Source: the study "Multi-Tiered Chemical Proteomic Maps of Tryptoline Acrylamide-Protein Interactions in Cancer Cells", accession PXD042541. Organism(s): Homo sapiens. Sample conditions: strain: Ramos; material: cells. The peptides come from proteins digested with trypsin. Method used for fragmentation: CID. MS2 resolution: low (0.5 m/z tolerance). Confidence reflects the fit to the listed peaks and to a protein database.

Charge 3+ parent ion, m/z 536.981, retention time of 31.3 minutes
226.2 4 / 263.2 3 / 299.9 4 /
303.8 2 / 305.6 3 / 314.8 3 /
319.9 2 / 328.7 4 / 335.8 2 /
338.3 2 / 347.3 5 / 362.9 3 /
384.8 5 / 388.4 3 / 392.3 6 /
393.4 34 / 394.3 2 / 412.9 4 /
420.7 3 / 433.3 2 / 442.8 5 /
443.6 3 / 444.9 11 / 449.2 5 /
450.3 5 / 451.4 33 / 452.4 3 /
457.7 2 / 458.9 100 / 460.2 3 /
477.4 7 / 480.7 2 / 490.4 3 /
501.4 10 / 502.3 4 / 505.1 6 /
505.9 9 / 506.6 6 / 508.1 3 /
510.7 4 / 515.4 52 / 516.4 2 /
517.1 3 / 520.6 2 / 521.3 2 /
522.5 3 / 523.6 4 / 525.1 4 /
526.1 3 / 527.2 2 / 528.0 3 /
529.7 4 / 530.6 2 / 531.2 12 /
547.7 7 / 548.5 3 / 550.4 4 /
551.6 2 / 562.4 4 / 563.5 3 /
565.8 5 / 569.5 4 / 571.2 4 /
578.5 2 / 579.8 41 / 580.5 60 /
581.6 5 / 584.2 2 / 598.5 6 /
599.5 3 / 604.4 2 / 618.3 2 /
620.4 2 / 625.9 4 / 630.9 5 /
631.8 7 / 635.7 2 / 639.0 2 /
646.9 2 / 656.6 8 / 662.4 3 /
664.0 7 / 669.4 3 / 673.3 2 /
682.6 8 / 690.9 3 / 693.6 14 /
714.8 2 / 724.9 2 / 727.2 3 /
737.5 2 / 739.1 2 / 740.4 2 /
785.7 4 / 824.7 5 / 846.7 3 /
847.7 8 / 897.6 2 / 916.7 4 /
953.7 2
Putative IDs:
1. [+304.2071]-HTIEMIEK[+304.2071]: 99%
PTMs: a TMTpro tag on the N-terminus and a TMTpro tag on K8 | Molecular formula: C59[13C]14H123N13[15N]4O20S | Monoisotopic mass: 1607.9202 Da | Matched intensity: 55% | Backbone bonds with an ion: 5 of 7 | Source protein: PHD finger protein 3 (PHF3, Q92576) | Location: 1033-1040 | Taxon: Homo sapiens | Order taken from the database: H1-I3
Marked peaks:
ion	m/z
b4(2+)	393.4
y1	451.4
y1+i	452.4
b5(2+)	458.9
a2 or b6(2+)	515.4
parent-H2O(3+)	531.2
b7(2+)	579.8
y2	580.5
y2+i	581.6
b3	656.6
y3	693.6
b4	785.7
y4	824.7
b5	916.7
y5	953.7